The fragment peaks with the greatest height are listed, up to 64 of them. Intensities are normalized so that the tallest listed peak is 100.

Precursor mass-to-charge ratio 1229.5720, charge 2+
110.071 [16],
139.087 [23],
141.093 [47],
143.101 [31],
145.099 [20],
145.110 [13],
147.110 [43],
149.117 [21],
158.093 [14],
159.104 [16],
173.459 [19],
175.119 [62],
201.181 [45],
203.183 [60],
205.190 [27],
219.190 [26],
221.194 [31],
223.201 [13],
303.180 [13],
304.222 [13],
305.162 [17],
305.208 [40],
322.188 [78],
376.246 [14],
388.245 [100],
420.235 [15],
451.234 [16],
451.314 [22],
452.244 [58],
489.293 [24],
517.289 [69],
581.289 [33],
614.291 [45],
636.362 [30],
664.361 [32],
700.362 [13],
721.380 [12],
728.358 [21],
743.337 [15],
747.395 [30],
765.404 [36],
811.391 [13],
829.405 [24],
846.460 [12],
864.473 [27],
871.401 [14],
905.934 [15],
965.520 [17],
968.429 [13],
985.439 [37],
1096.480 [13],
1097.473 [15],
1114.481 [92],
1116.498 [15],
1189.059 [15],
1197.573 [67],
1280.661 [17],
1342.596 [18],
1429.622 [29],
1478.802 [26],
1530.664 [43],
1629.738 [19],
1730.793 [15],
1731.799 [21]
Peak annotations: 175.119 y1+ | 322.188 y2+ | 451.234 y3+ | 614.291 y4+ | 743.337 y5+ | 871.401 y6+ | 985.439 y7+ | 1114.481 y8+ | 1342.596 y10+ | 1429.622 y11+ | 1530.664 y12+ | 1629.738 y13+ | 1730.793 y14+ | 452.244 b1+ | 581.289 b2+ | 728.358 b3+ | 829.405 b4+ | 158.093 y1-NH3+ | 305.162 y2-NH3+ | 1096.480 y8-H2O+ | 1097.473 y8-NH3+ | 517.289 b2-CH4SO+ | 664.361 b3-CH4SO+ | 765.404 b4-CH4SO+ | 811.391 b4-H2O+ | 864.473 b5-CH4SO+ | 965.520 b6-CH4SO+ | 1280.661 b9-CH4SO+ | 700.362 a3+ | 1197.573 p-CH4SO++ | 1731.799 y14+ iso1
ID: [iTRAQ8plex]-M[Oxidation]EFTVTSLDENQEYEFR
Conf.: 0.99
Elemental formula: C100[13C]7H160N25[15N]O38S
Precursor mass error: -0.7 ppm
Matched intensity: 54%
Bond coverage: 15 of 16
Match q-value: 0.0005

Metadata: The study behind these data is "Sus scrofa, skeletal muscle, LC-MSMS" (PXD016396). In terms of species, the sample is from Sus scrofa domesticus. Conditions of this sample: run type: fraction series; strain: Duroc x Landrace x Large White crossbred; material: longissimus dorsi skeletal muscle; multiplexed diets: control (1.31% lysine), lysine deficiency (0.83% lysine), lysine rescue, pooled reference; fraction: 10. The digesting enzyme was trypsin. Which instrument and fragmentation? Orbitrap Fusion and HCD.